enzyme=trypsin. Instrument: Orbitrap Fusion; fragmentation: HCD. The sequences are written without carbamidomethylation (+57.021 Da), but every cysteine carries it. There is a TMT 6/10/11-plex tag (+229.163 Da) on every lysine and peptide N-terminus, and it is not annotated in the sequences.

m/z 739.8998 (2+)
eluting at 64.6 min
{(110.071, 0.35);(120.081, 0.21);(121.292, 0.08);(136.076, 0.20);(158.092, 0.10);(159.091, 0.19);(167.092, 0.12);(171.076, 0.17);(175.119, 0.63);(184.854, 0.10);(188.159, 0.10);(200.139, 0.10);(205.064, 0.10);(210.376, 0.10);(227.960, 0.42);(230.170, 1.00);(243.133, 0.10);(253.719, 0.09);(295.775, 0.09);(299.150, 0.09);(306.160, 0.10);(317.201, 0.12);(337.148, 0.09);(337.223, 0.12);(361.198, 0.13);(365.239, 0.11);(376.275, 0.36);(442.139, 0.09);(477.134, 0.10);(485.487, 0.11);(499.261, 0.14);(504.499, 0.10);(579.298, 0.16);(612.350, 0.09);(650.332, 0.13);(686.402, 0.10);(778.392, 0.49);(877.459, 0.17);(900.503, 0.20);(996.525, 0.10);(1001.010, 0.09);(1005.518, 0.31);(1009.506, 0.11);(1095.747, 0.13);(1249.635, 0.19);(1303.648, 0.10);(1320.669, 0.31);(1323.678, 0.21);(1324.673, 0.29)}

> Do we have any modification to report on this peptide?
No, there is none to report.

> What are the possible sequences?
{"YGEAQVQIWR": 0.99}

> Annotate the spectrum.
y1 at 175.119, y2 at 361.198, y7 at 900.503, b3 at 579.298, b4 at 650.332, b5 at 778.392, b6 at 877.459, b7 at 1005.518, y1-NH3 at 158.092, a1 at 365.239, imm Y at 136.076, imm W at 159.091, tag ion at 230.170

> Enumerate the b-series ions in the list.
b3, b4, b5, b6 and b7.

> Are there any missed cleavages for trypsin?
There are none.

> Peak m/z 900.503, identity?
The ion observed at m/z 900.503 is y7. It represents the last 7 residues (AQVQIWR), charge 1+.